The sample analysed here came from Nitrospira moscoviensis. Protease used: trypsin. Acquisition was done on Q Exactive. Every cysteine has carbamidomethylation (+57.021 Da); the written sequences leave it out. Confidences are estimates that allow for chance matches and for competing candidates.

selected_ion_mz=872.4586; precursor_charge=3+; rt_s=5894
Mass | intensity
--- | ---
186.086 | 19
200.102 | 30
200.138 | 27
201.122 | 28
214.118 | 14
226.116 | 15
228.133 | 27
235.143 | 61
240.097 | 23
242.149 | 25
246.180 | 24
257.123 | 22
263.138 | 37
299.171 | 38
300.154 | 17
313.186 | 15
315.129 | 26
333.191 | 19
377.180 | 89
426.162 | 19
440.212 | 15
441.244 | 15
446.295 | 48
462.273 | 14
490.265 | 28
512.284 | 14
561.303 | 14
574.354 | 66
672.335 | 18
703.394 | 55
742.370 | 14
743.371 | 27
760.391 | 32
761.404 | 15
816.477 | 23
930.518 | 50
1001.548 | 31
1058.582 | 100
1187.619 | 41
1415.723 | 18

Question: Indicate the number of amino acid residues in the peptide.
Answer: A total of 26 residues.

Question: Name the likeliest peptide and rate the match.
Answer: YVNLAGAALQQADLEGANLEGASLVK
Confidence: confident
Could also be: n/a

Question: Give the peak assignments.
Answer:
internal AN 186.086
internal QA 200.102
internal NL-28 200.138
internal SL 201.122
internal VN 214.118
internal NL 228.133
a2 235.143
internal LQ 242.149
y2 246.180
internal QQ 257.123
b2 263.138
internal NLA 299.171
internal ADL 300.154
internal ALQ 313.186
internal QAD 315.129
b3 377.180
internal ALQQ 441.244
y4 446.295
b4 490.265
b5 561.303
y6 574.354
b7-17 672.335
y7 703.394
b8-17 743.371
b8 760.391
y8 816.477
y9 930.518
b10 1001.548
y11 1058.582
y12 1187.619
y14 1415.723

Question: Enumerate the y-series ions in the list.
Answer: y2, y4, y6, y7, y8, y9, y11, y12 and y14.